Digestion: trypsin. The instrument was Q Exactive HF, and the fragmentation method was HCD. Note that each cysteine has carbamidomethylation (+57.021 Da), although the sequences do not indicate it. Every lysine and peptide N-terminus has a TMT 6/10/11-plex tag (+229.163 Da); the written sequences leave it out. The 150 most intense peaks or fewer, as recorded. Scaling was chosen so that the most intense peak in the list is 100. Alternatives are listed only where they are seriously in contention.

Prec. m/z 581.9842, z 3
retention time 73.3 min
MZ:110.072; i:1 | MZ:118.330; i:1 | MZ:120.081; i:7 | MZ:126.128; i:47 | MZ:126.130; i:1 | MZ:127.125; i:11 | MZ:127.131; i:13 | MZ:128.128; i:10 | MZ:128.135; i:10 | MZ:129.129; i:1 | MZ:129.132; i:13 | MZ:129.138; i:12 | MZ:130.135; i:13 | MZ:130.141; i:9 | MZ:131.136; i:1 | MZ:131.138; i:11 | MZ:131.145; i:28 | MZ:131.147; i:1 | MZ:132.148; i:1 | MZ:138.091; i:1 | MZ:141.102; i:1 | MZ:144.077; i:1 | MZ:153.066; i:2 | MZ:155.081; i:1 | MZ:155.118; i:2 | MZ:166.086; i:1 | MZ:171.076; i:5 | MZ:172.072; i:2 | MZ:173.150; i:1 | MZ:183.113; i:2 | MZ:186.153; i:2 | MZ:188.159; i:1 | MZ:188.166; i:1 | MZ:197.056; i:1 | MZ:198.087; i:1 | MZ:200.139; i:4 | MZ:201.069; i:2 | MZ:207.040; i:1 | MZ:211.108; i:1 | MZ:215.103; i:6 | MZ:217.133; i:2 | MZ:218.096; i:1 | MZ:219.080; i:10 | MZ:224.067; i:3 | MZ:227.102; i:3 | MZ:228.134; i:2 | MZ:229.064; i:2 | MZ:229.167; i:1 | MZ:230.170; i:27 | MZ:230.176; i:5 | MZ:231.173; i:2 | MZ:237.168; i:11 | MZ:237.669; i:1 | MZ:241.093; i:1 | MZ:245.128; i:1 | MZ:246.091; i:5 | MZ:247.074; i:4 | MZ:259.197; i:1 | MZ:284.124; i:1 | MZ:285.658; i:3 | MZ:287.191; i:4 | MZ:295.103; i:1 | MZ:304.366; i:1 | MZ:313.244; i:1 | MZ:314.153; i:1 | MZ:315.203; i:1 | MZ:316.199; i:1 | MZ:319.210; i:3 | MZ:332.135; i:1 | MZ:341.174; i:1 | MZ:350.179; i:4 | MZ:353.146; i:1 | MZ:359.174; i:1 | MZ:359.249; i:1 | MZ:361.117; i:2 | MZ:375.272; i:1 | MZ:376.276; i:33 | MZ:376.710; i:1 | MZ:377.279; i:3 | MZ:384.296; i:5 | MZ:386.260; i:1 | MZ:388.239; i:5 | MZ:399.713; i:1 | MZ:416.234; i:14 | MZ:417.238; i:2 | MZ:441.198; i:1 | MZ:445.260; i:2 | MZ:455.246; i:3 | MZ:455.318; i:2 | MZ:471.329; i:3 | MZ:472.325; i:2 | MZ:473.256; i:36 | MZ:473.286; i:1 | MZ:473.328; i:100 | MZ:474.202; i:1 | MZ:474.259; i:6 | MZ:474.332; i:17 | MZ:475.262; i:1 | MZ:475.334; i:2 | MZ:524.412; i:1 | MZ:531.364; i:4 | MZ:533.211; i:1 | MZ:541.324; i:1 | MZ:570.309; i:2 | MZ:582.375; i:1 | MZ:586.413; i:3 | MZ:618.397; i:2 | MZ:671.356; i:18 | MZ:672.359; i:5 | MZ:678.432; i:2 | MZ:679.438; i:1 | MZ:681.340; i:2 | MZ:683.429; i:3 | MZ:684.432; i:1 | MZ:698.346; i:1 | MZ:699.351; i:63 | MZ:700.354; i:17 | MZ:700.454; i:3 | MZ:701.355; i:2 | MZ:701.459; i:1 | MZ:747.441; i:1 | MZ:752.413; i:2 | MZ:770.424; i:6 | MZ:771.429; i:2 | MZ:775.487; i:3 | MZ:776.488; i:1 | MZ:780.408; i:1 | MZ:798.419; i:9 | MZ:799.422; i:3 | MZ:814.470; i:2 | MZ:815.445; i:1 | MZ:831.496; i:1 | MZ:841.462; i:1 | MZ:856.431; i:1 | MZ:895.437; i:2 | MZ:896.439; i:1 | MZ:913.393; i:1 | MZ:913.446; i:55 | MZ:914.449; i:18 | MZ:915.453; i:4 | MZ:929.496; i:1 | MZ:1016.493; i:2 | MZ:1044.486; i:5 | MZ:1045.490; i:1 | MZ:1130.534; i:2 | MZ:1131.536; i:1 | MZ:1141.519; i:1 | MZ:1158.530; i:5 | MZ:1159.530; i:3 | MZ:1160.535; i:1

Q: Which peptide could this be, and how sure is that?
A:
  GEGPEVDMNLPK: 99%

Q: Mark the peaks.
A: tag reporter at 126.128, tag reporter at 126.130, tag reporter at 127.125, tag reporter at 127.131, tag reporter at 128.128, tag reporter at 128.135, tag reporter at 129.129, tag reporter at 129.132, tag reporter at 129.138, tag reporter at 130.135, tag reporter at 130.141, tag reporter at 131.136, tag reporter at 131.138, tag reporter at 131.145, tag reporter at 131.147, tag reporter M+1 at 132.148, internal GP at 155.081, internal NL-CO at 200.139, internal VD at 215.103, internal MN-CO at 218.096, internal DM-CO at 219.080, internal PE at 227.102, internal NL at 228.134, tag ion at 230.170, tag ion M+1 at 231.173, y2^2 at 237.168, y2^2 M+1 at 237.669, internal MN at 246.091, internal DM at 247.074, a1 at 259.197, internal EGP at 284.124, b1 at 287.191, internal MNL at 359.174, y1-NH3 at 359.249, internal DMN at 361.117, y1 at 376.276, y1 M+1 at 377.279, a2 at 388.239, b2 at 416.234, b2 M+1 at 417.238, internal PEVD at 441.198, a3 at 445.260, b3-H2O at 455.246, y2-H2O at 455.318, b3 at 473.256, y2 at 473.328, internal DMNL at 474.202, y2 M+1 at 474.332, y2 M+2 at 475.334, b4 at 570.309, y3 at 586.413, a5 at 671.356, a5 M+1 at 672.359, b5-H2O at 681.340, y4-NH3 at 683.429, y4-NH3 M+1 at 684.432, b5 at 699.351, b5 M+1 at 700.354, y4 at 700.454, b5 M+2 at 701.355, y4 M+1 at 701.459, a6 at 770.424, a6 M+1 at 771.429, b6-H2O at 780.408, b6 at 798.419, b6 M+1 at 799.422, y5-NH3 at 814.470, y5 at 831.496, b7-H2O at 895.437, b7-H2O M+1 at 896.439, b7 at 913.446, b7 M+1 at 914.449, b7 M+2 at 915.453, y6-NH3 at 929.496, a8 at 1016.493, b8 at 1044.486, b8 M+1 at 1045.490, a9 at 1130.534, a9 M+1 at 1131.536, b9 at 1158.530, b9 M+1 at 1159.530, b9 M+2 at 1160.535

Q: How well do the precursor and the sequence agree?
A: Calculated m/z 581.9832 implies an error of +1.7 ppm.

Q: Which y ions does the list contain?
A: y1, y2, y3, y4 and y5.

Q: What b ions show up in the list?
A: b1, b2, b3, b4, b5, b6, b7, b8 and b9.